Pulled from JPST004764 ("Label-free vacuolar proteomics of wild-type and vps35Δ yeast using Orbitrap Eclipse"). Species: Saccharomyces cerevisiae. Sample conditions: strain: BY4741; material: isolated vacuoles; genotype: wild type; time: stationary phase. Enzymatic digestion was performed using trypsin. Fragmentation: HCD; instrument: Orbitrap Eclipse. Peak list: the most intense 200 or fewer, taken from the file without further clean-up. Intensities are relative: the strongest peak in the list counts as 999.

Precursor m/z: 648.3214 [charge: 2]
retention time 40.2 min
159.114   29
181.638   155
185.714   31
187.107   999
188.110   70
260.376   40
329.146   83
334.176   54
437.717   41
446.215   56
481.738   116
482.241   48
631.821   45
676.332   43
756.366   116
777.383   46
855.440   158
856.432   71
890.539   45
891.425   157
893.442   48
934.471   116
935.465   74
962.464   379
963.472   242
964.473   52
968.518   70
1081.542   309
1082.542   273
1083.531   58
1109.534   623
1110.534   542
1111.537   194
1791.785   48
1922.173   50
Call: ARVDSFTNAFPA (0.90)
Mods: none
Mass error: -1.8 ppm
Matched intensity: 79%
Source protein: V-type proton ATPase subunit F (VMA7, P39111)
Organism: Saccharomyces cerevisiae
Observed mass: 1294.628 Da
Peak identities: 187.107 y2 | 188.110 y2 iso1 | 334.176 y3 | 446.215 b8^2+ | 481.738 b9^2+ | 482.241 b9^2+ iso1 | 676.332 b6 | 777.383 b7 | 891.425 b8 | 934.471 a9 | 962.464 b9 | 963.472 b9 iso1 | 964.473 b9 iso2 | 1081.542 a10 | 1082.542 a10 iso1 | 1109.534 b10 | 1110.534 b10 iso1 | 1111.537 b10 iso2